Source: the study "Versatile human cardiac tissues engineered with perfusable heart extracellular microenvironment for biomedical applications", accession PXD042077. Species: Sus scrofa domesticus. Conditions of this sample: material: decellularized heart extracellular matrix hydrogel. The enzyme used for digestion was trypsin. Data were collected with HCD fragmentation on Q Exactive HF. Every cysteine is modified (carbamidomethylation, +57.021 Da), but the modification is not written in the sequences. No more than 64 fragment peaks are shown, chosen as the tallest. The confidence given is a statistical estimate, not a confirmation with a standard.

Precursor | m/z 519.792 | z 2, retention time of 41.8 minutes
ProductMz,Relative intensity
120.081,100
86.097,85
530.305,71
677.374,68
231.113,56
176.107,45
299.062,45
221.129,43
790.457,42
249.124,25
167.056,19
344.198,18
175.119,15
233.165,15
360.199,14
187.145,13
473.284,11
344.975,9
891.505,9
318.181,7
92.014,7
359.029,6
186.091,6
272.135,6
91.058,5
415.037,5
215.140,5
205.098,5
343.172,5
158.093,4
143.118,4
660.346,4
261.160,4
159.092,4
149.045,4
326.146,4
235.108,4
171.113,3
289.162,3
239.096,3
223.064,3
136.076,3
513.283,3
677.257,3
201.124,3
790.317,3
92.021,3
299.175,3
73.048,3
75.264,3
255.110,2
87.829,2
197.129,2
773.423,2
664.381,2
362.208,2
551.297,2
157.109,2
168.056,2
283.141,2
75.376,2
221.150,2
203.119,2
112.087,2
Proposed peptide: FTLFGIANR, 0.99
PTMs: none
Elemental formula: C49H75N13O12
Backbone bonds with an ion: 8 of 8
Precursor neutral mass: 1037.569 Da
Peak labels: y1 = 175.119, y2 = 289.162, y3 = 360.199, y4 = 473.284, y5 = 530.305, y6 = 677.374, y7 = 790.457, y8 = 891.505, b2 = 249.124, b3 = 362.208, y1-H2O = 157.109, y1-NH3 = 158.093, y2-NH3 = 272.135, y3-NH3 = 343.172, y5-NH3 = 513.283, y6-NH3 = 660.346, b2-H2O = 231.113, b3-H2O = 344.198, a2 = 221.129, int. GI-CO = 143.118, int. GI = 171.113, int. TL-CO = 187.145, int. TL-H2O = 197.129, int. FG = 205.098, int. TL = 215.140, int. LF-CO = 233.165, int. LF = 261.160, int. LFG = 318.181, Imm-L/I = 86.097, Imm-R-NH3 = 112.087, Imm-F = 120.081